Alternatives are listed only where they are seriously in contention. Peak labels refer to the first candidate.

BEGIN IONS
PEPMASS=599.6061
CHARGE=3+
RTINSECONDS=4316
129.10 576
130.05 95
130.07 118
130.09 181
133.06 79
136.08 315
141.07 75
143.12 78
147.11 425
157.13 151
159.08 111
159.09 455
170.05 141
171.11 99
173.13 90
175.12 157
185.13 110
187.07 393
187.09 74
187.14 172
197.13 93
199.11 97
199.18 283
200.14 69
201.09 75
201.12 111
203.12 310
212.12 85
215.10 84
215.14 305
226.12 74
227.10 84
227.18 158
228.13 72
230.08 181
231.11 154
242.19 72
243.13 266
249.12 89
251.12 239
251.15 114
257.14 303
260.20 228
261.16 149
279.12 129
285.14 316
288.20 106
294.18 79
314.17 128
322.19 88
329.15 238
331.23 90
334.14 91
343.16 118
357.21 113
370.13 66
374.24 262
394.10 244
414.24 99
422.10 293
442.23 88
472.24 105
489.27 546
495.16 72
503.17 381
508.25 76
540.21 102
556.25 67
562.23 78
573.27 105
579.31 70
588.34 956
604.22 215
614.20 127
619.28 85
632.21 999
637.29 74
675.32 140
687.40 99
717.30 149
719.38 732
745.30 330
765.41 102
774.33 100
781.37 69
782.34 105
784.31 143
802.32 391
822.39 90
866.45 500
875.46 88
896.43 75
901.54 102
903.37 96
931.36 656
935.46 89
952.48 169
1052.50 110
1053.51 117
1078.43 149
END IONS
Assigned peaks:
y1	147.11
y2	260.20
y3	374.24
y4	489.27
y5	588.34
y6	719.38
y7	866.45
y9	1052.50
b2	285.14
b4	503.17
b5	632.21
b6	745.30
b7	802.32
b8	931.36
b9	1078.43
y1-H2O	129.10
y1-NH3	130.09
y2-H2O	242.19
y3-NH3	357.21
y4-NH3	472.24
b3-H2O	370.13
b5-H2O	614.20
b7-H2O	784.31
a2	257.14
a5	604.22
a6	717.30
a7	774.33
a8	903.37
int. LG-CO	143.12
int. GE-CO	159.08
int. LG	171.11
int. GE	187.07
int. NL-CO	200.14
int. VD	215.10
int. EL-CO	215.14
int. NL	228.13
int. DN	230.08
int. MV	231.11
int. EL	243.13
int. FM-CO	251.12
int. FM	279.12
int. VDN	329.15
int. GEF	334.14
int. DNL	343.16
int. VDNL	442.23
int. FCDE	495.16
y9+i	1053.51
Top hit: HFCDELGEFMVDNLK, probability 0.99
Modifications: none
Molecular formula: C79H117N19O25S2
Mass error: +3.1 ppm
Matched intensity: 65%
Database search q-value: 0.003
Precursor neutral mass: 1795.796 Da

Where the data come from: Digestion: trypsin. The data were collected using HCD fragmentation.